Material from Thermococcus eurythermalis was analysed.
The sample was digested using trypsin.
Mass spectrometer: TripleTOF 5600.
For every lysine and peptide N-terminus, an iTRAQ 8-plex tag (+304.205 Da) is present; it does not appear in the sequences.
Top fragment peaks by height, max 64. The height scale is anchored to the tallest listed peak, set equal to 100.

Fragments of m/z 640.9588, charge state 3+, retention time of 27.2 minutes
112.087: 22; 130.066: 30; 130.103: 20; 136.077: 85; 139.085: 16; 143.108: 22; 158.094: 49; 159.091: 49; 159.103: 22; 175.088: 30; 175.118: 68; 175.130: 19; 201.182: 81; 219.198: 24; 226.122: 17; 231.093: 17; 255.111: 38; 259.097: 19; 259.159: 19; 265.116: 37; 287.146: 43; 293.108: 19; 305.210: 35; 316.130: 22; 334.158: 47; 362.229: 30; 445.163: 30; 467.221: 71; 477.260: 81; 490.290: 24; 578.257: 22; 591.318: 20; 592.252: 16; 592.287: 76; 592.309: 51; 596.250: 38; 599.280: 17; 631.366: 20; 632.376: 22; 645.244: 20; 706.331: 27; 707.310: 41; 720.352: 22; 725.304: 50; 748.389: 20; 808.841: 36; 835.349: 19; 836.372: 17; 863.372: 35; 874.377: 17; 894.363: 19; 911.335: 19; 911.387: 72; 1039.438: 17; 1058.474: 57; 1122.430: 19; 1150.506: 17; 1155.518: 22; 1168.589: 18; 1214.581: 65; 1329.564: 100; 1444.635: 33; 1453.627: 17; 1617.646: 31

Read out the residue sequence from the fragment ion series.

The precursor at m/z 640.9588, charge 3+, has a neutral mass of 1919.855 Da.

In the y series, reading runs from the C-terminus and begins at water plus a proton (19.018):
y1 175.118: +156.100 = R
y3 467.221: +292.103 = a gap that could be E + Y
y4 596.250: +129.029 = E
y5 725.304: +129.054 = E
y6 911.387: +186.083 = W
y7 1058.474: +147.087 = F
y8 1214.581: +156.107 = R
y10 1444.635: +230.054 = a mass that would fit D + D
Remainder from the last y ion to MH+: 476.23 = a gap, not read here

b series, N-terminal end first, starting from the mass of a proton (1.007):
b1 362.229: +361.222 = G with the terminal +304.21
b2 477.260: +115.031 = D
b3 592.287: +115.027 = D
b4 707.310: +115.023 = D

The steps fix GDDDRFWEE(292.103 Da)R, where a mass stands for residues that they leave open.

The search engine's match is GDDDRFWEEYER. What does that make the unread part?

YE accounts for the 292.103 gap (calc. 292.106).
The whole peptide comes to 1919.859 Da, against 1919.855 measured.

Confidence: near certain, 99%
Explained peaks: 112.087: imm(R-NH3), 136.077: imm(Y), 158.094: y1-NH3, 159.091: imm(W), 175.118: y1, 265.116: internal EY-CO, 293.108: internal EY, 305.210: cleaved tag, 316.130: internal WE, 334.158: internal FW, 362.229: b1, 445.163: internal WEE, 467.221: y3, 477.260: b2, 578.257: y4-H2O, 592.287: b3, 596.250: y4, 599.280: y8-NH3²⁺, 707.310: b4, 725.304: y5, 894.363: y6-NH3, 911.387: y6, 1058.474: y7, 1214.581: y8, 1329.564: y9, 1444.635: y10